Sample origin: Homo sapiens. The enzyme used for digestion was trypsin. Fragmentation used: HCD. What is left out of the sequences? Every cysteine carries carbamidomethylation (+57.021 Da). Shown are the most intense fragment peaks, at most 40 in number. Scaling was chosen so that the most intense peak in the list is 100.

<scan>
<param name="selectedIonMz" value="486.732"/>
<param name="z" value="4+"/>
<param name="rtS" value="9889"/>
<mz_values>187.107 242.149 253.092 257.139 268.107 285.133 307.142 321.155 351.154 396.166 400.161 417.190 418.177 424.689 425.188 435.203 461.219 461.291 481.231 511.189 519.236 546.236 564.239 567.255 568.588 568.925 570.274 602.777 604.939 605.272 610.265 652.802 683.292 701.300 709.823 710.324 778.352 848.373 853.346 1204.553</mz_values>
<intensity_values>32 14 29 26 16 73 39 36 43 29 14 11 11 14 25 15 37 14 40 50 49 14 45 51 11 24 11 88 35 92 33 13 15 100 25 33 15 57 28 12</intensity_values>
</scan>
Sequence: LQFHDVAGDIFHQ(deam)QCK
Conf.: 95%
Formula: C86H126N24O26S | Monoisotopic mass: 1942.8996 Da | Intensity explained: 65% | Organism: Homo sapiens | Residues the ladder does not order: L1-Q2, G8-D9, C15-K16
Fragment ions:
y2: 307.14
y3: 435.20
y4: 564.24
y5: 701.30
y5++: 351.15
y6: 848.37
y6++: 424.69
y7++: 481.23
y9++: 567.26
y10: 1204.55
y10++: 602.78
y12++: 709.82
y13++: 778.35
y13+++: 519.24
b2: 242.15
b5++: 321.16
y3-H2O: 417.19
y3-NH3: 418.18
y4-H2O: 546.24
internal HD: 253.09
internal FH-CO: 257.14
internal FH: 285.13
internal FHD: 400.16
y12++ M+1: 710.32